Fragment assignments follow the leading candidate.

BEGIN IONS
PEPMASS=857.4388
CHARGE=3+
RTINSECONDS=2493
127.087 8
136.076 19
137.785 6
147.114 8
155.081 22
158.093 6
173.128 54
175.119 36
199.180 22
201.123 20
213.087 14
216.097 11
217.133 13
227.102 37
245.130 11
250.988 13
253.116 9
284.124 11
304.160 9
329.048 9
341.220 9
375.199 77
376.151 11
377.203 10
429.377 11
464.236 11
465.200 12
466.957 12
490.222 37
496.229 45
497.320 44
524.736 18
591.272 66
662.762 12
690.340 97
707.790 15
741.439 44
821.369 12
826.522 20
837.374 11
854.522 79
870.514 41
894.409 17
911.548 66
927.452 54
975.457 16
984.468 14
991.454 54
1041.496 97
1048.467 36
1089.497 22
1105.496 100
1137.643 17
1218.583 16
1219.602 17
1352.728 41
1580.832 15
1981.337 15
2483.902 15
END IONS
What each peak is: 175.119 is y1 +R | 304.160 is y2 +E | 375.199 is y3 +A | 490.222 is y4 +D | 591.272 is y5 +T | 690.340 is y6 +V | 837.374 is y7 +M(ox) | 894.409 is y8 +G | 991.454 is y9 +P | 496.229 is y9^2 | 1048.467 is y10 +G | 524.736 is y10^2 | 1105.496 is y11 +G | 1218.583 is y12 +L | 341.220 is b3 +IIN | 497.320 is b4 +R | 741.439 is b6 +PF | 854.522 is b7 +L | 911.548 is b8 +G | 1137.643 is b10 +PE | 1352.728 is b12 +SQ | 158.093 is y1-NH3 | 927.452 is y9-CH4SO | 984.468 is y10-CH4SO | 1041.496 is y11-CH4SO | 821.369 is y16-H2O^2 | 199.180 is a2 | 127.087 is int. GP-CO | 155.081 is int. GP | 173.128 is int. VT-CO | 201.123 is int. VT | 216.097 is int. SQ | 217.133 is int. PF-CO | 227.102 is int. PE | 245.130 is int. PF | 284.124 is int. GPE
Ranked matches: {"IINRPFLGPESQLGGPGM(ox)VTDAER": 0.99}
Elemental formula: C111H180N32O36S; Mass error: -0.5 ppm; Bonds covered: 18 of 23; Order not shown by the fragments: I1-N3, P5-F6, P9-E10, S11-Q12

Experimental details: Species of origin: Homo sapiens. Fragmentation type: HCD.